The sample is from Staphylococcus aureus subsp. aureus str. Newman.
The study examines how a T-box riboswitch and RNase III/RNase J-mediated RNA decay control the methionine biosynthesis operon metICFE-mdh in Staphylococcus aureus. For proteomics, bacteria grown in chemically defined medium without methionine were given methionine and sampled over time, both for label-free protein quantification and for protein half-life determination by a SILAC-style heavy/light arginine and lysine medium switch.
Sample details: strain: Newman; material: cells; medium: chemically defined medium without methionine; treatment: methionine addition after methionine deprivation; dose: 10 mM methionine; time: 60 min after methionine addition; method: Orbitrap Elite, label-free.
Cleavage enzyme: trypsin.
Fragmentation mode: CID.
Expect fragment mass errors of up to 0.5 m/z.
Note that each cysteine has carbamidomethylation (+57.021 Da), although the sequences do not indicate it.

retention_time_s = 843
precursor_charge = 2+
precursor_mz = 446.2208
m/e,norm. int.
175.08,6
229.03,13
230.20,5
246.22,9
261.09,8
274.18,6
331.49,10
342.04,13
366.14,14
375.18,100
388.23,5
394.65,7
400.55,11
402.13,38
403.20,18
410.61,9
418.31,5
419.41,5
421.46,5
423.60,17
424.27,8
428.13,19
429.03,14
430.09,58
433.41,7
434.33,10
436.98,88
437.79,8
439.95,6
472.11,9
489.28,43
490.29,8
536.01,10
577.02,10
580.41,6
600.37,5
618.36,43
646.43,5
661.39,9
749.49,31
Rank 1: AAMESGVAR (confidence 99%)
Chemical formula: C35H62N12O13S
Error: -1.1 ppm
Bond coverage: 6 of 8
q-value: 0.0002
Source protein: NADP-dependent malic enzyme, malate dehydrogenase (maeB, A0A0H3K8Z1)
Taxon: Staphylococcus aureus
Stretches of unproven order: G6-V7
Fragment annotation: 175.08 y1; 246.22 y2; 402.13 y4; 489.28 y5; 618.36 y6; 749.49 y7; 375.18 y7(2+); 274.18 b3; 646.43 b7; 600.37 y6-H2O; 436.98 p-H2O(2+)